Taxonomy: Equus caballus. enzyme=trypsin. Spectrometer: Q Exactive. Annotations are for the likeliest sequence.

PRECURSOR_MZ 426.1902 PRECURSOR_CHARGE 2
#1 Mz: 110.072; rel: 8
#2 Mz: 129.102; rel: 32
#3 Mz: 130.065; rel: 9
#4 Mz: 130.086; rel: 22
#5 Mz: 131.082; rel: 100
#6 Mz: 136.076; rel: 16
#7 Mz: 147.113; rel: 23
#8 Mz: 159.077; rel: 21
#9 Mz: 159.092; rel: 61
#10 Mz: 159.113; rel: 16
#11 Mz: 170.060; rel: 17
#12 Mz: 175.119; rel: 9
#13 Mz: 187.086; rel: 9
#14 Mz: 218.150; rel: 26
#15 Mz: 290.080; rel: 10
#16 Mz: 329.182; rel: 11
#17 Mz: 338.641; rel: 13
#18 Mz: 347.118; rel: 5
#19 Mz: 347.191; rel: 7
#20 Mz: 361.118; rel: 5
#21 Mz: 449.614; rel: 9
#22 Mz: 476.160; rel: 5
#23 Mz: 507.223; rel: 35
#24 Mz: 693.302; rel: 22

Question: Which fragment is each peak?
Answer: y1-H2O = 129.102, y1-NH3 = 130.086, a2 = 131.082, y1 = 147.113, b2 = 159.077, imm(W) = 159.092, y2 = 218.150, int C[+57.0215]E = 290.080, y3-H2O = 329.182, y5-NH3 2+ = 338.641, int WC[+57.0215] = 347.118, y3 = 347.191, int C[+57.0215]EA = 361.118, int WC[+57.0215]E = 476.160, y4 = 507.223, y5 = 693.302

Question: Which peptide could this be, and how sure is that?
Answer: SAWC[+57.0215]EAK, 99%

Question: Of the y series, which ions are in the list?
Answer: y1, y2, y3, y4 and y5.

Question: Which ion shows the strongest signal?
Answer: Ion a2 is the peak at m/z 131.082: the first 2 residues (SA), charge 1+, minus CO.

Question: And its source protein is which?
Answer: Neuroblastoma suppressor of tumorigenicity 1 (NBL1, A0A9L0S7A9), residues 244 to 250.

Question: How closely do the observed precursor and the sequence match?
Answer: By calculation the m/z is 426.1894, which means an error of +1.8 ppm.